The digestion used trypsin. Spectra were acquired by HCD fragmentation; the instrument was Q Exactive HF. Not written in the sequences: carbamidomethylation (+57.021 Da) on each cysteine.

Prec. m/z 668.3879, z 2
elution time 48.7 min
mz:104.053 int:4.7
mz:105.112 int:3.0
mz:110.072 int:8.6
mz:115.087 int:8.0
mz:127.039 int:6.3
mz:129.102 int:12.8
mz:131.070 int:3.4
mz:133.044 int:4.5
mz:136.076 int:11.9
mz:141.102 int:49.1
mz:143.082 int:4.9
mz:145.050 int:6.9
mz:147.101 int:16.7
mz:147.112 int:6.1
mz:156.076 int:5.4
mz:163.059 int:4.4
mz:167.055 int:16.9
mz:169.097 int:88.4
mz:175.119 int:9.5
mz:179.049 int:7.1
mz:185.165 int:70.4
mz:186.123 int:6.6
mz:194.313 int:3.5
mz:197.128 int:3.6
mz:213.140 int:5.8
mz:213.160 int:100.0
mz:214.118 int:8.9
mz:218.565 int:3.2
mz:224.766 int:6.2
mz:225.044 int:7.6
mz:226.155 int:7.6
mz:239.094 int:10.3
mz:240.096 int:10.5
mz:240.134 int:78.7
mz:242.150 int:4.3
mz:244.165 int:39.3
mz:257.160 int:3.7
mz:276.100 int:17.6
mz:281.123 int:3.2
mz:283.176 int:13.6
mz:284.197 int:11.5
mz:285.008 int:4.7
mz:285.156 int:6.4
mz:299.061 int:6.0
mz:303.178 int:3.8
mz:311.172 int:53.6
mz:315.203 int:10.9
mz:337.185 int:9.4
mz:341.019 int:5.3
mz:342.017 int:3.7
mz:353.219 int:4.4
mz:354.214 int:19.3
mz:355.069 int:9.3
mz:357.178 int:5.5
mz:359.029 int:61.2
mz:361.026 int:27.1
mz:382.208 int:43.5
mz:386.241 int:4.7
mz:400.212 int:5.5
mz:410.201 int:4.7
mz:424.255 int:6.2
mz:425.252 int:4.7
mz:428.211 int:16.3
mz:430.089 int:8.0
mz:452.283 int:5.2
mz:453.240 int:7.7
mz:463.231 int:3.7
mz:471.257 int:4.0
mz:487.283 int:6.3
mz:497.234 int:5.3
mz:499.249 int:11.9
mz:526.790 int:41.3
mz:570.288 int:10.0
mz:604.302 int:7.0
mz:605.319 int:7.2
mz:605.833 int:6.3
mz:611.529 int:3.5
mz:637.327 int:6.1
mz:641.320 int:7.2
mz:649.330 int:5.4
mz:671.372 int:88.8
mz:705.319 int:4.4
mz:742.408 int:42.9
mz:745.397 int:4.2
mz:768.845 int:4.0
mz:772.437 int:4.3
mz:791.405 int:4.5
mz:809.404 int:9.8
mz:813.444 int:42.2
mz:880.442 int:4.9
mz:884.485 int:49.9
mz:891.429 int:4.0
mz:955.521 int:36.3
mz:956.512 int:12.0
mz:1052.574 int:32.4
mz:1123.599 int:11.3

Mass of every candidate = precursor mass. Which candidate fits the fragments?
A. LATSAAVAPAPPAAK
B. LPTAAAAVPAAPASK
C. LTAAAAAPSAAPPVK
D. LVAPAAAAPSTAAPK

D, sequence LVAPAAAAPSTAAPK. b and y ions that find a matching peak: 2 for A, 1 for B, 1 for C and 16 for D.

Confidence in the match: near certain, 99%
Ions assigned: 147.11: y1, 244.17: y2, 315.20: y3, 386.24: y4, 487.28: y5, 671.37: y7, 742.41: y8, 813.44: y9, 884.49: y10, 955.52: y11, 1052.57: y12, 526.79: y12++, 1123.60: y13, 213.16: b2, 284.20: b3, 452.28: b5, 129.10: y1-H2O, 226.16: y2-H2O, 185.17: a2, 214.12: internal-AAA, 240.13: internal-APA, 285.16: internal-AAAA, 311.17: internal-APAA, 357.18: internal-APST, 382.21: internal-PAAAA, 428.21: internal-PSTAA